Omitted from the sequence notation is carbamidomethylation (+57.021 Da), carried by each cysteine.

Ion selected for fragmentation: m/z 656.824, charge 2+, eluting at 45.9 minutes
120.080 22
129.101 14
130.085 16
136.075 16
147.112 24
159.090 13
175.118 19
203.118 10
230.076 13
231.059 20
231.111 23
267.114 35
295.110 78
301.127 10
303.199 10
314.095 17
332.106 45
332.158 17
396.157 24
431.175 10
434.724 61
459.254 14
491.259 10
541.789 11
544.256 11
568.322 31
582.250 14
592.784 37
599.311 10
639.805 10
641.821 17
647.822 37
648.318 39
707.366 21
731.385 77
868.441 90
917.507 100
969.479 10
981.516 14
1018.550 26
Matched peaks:
120.08: imm. F
136.08: imm. Y
175.12: y1+
231.06: b2+
301.13: internal HY
314.10: b3-H2O+
332.11: b3+
434.72: y6++
541.79: y8++
568.32: y4+
582.25: b5+
731.39: y5+
868.44: y6+
981.52: y7+
Interpretation: DDTIHYFFVR
Probability: 90%
PTMs: none
Backbone bonds with an ion: 6 of 9
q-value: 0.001
Protein: PH domain-containing protein (pkhm-2, A0A8S4QCL7)
Residues: 685-694
Measured neutral mass: 1311.633 Da
Order not fixed by the main ion series: F7-V9

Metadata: Species sampled: Caenorhabditis elegans. The digest was prepared with trypsin. Spectra were recorded on Orbitrap Exploris 480 using HCD fragmentation.